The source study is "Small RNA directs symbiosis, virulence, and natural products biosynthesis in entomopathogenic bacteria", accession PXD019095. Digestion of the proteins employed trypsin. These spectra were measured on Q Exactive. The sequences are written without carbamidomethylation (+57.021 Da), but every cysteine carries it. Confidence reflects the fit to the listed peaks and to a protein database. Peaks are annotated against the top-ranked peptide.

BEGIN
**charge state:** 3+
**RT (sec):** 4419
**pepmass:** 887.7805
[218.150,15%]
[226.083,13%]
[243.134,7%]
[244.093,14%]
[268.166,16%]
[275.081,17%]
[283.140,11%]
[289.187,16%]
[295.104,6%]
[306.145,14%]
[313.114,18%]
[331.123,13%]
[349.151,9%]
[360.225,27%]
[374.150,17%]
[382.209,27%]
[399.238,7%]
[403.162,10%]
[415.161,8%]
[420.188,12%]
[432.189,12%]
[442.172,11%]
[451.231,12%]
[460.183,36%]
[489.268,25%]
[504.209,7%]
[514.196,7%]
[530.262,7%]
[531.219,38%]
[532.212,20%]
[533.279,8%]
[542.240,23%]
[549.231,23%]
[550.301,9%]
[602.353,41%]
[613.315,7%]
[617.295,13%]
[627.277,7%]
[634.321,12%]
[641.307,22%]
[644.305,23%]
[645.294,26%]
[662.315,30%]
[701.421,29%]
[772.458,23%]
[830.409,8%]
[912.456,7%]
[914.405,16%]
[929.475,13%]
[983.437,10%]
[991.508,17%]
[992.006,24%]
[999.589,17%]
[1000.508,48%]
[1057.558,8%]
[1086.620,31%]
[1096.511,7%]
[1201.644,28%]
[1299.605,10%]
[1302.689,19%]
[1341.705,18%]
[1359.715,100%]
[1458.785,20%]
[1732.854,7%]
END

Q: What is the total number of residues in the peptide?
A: 26 residues in total.

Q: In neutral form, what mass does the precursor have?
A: The calculation (m/z − 1.00728) × 3 returns 2660.320 Da.

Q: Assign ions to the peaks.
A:
218.150  y2
289.187  y3
360.225  y4
489.268  y5
602.353  y6
701.421  y7
772.458  y8
999.589  y10
1086.620  y11
1201.644  y12
1302.689  y13
1359.715  y14
1458.785  y15
1732.854  y17
1000.508  y20(2+)
244.093  b2
331.123  b3
549.231  b5
662.315  b6
830.409  b8
929.475  b9
1341.705  y14-18
991.508  y20-18(2+)
992.006  y20-17(2+)
226.083  b2-18
313.114  b3-18
460.183  b4-18
531.219  b5-18
644.305  b6-18
645.294  b6-17
912.456  b9-17
634.321  a6
243.134  LE internal
268.166  PAV internal
275.081  NC internal
306.145  SFA internal
349.151  NSF internal
374.150  VNC internal
382.209  PAVN internal
420.188  NSFA internal
542.240  PAVNC internal
641.307  PAVNCV internal

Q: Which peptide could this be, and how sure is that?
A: ENSFALPAVNCVGTDSINAVLEAAAK
Confidence: 0.99
Not ruled out: none

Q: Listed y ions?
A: y2, y3, y4, y5, y6, y7, y8, y10, y11, y12, y13, y14, y15, y17 and y20.

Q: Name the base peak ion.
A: m/z 1359.715, ion y14, the last 14 residues (GTDSINAVLEAAAK), charge 1+.